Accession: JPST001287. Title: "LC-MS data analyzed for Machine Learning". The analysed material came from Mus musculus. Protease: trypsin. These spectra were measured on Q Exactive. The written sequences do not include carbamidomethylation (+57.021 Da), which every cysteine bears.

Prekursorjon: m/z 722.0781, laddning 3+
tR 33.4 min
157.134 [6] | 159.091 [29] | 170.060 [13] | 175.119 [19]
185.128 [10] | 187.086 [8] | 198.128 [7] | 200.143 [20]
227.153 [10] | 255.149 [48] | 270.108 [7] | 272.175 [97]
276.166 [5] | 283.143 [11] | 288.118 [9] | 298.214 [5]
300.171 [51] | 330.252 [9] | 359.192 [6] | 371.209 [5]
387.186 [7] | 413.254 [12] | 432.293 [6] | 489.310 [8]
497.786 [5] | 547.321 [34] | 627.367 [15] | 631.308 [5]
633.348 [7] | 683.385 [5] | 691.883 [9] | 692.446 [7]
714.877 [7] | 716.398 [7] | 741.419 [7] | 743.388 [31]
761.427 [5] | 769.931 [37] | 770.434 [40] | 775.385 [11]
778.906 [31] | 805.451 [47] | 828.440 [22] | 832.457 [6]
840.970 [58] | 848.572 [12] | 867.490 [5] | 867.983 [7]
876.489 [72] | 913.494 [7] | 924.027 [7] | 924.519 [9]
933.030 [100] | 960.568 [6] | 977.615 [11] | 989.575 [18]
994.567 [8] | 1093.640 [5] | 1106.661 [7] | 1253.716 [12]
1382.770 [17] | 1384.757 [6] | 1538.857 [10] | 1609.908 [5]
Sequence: WLLAAAGVEFEEK(+28.03)FLK(+28.03)TR, probability 90%
Formula: C104H162N24O26
Precursor error: +1.5 ppm
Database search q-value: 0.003
Species: Mus musculus
Neutral mass: 2163.212 Da
Order not shown by the fragments: F14-L15
Peak assignments:
157.134 [6] (LA-CO internal) | 159.091 [29] (Imm-W) | 170.060 [13] (unassigned) | 175.119 [19] (y1)
185.128 [10] (LA internal) | 187.086 [8] (unassigned) | 198.128 [7] (unassigned) | 200.143 [20] (unassigned)
227.153 [10] (unassigned) | 255.149 [48] (unassigned) | 270.108 [7] (unassigned) | 272.175 [97] (a2)
276.166 [5] (y2) | 283.143 [11] (unassigned) | 288.118 [9] (unassigned) | 298.214 [5] (LLA internal)
300.171 [51] (b2) | 330.252 [9] (unassigned) | 359.192 [6] (unassigned) | 371.209 [5] (unassigned)
387.186 [7] (unassigned) | 413.254 [12] (b3) | 432.293 [6] (y3) | 489.310 [8] (y7²⁺)
497.786 [5] (unassigned) | 547.321 [34] (unassigned) | 627.367 [15] (y9²⁺) | 631.308 [5] (unassigned)
633.348 [7] (unassigned) | 683.385 [5] (b7) | 691.883 [9] (y10²⁺) | 692.446 [7] (y5)
714.877 [7] (unassigned) | 716.398 [7] (precursor-NH3³⁺) | 741.419 [7] (y11²⁺) | 743.388 [31] (unassigned)
761.427 [5] (unassigned) | 769.931 [37] (y12²⁺) | 770.434 [40] (y12²⁺ isotope) | 775.385 [11] (unassigned)
778.906 [31] (unassigned) | 805.451 [47] (y13²⁺) | 828.440 [22] (unassigned) | 832.457 [6] (y14-NH3²⁺)
840.970 [58] (y14²⁺) | 848.572 [12] (y6) | 867.490 [5] (y15-H2O²⁺) | 867.983 [7] (y15-NH3²⁺)
876.489 [72] (y15²⁺) | 913.494 [7] (unassigned) | 924.027 [7] (y16-H2O²⁺) | 924.519 [9] (y16-NH3²⁺)
933.030 [100] (y16²⁺) | 960.568 [6] (unassigned) | 977.615 [11] (y7) | 989.575 [18] (y17²⁺)
994.567 [8] (unassigned) | 1093.640 [5] (unassigned) | 1106.661 [7] (y8) | 1253.716 [12] (y9)
1382.770 [17] (y10) | 1384.757 [6] (unassigned) | 1538.857 [10] (y12) | 1609.908 [5] (y13)